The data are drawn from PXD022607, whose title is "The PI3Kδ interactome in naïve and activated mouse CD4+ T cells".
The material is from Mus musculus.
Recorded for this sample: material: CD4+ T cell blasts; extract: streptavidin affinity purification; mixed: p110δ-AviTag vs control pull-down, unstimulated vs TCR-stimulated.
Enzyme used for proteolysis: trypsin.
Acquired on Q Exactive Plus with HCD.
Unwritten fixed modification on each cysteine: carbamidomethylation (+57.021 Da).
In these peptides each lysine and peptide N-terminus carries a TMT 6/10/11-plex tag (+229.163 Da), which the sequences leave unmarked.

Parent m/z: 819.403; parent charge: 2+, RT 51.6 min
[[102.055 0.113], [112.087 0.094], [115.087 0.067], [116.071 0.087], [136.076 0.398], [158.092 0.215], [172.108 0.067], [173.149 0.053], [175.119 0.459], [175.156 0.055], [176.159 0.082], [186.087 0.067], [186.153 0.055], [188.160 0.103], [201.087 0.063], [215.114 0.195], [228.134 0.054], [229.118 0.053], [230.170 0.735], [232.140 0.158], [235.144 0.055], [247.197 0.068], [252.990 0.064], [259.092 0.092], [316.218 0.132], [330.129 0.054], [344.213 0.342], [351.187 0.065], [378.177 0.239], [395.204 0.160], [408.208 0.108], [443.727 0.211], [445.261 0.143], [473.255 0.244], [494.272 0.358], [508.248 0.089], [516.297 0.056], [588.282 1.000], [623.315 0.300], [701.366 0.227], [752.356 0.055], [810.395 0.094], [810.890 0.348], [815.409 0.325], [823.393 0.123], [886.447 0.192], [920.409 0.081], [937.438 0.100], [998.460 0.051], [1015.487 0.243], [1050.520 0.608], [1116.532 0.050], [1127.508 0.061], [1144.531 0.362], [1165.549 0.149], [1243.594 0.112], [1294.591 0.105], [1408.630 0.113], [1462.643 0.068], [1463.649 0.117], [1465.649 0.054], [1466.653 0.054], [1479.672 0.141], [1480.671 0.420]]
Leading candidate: NEDLNAEEVYGR
How sure: 0.99
Intensity explained: 80%
Backbone bonds with an ion: 11 of 11
Species: Mus musculus
Measured neutral mass: 1636.791 Da
Ions assigned:
[[102.055 0.113] "immonium E", [112.087 0.094] "immonium R-NH3", [115.087 0.067] "unassigned", [116.071 0.087] "unassigned", [136.076 0.398] "immonium Y", [158.092 0.215] "y1-NH3", [172.108 0.067] "unassigned", [173.149 0.053] "unassigned", [175.119 0.459] "y1", [175.156 0.055] "unassigned", [176.159 0.082] "unassigned", [186.087 0.067] "internal NA", [186.153 0.055] "unassigned", [188.160 0.103] "unassigned", [201.087 0.063] "internal AE", [215.114 0.195] "y2-NH3", [228.134 0.054] "internal LN", [229.118 0.053] "internal DL", [230.170 0.735] "cleaved tag", [232.140 0.158] "y2", [235.144 0.055] "unassigned", [247.197 0.068] "unassigned", [252.990 0.064] "unassigned", [259.092 0.092] "internal EE", [316.218 0.132] "a1", [330.129 0.054] "internal AEE", [344.213 0.342] "b1", [351.187 0.065] "unassigned", [378.177 0.239] "y3-NH3", [395.204 0.160] "y3", [408.208 0.108] "unassigned", [443.727 0.211] "unassigned", [445.261 0.143] "a2", [473.255 0.244] "b2", [494.272 0.358] "y4", [508.248 0.089] "unassigned", [516.297 0.056] "unassigned", [588.282 1.000] "b3", [623.315 0.300] "y5", [701.366 0.227] "b4", [752.356 0.055] "y6", [810.395 0.094] "precursor-H2O++", [810.890 0.348] "precursor-NH3++", [815.409 0.325] "b5", [823.393 0.123] "y7", [886.447 0.192] "b6", [920.409 0.081] "y8-NH3", [937.438 0.100] "y8", [998.460 0.051] "b7-NH3", [1015.487 0.243] "b7", [1050.520 0.608] "y9", [1116.532 0.050] "a8", [1127.508 0.061] "b8-NH3", [1144.531 0.362] "b8", [1165.549 0.149] "y10", [1243.594 0.112] "b9", [1294.591 0.105] "y11", [1408.630 0.113] "unassigned", [1462.643 0.068] "unassigned", [1463.649 0.117] "unassigned", [1465.649 0.054] "unassigned", [1466.653 0.054] "unassigned", [1479.672 0.141] "unassigned", [1480.671 0.420] "unassigned"]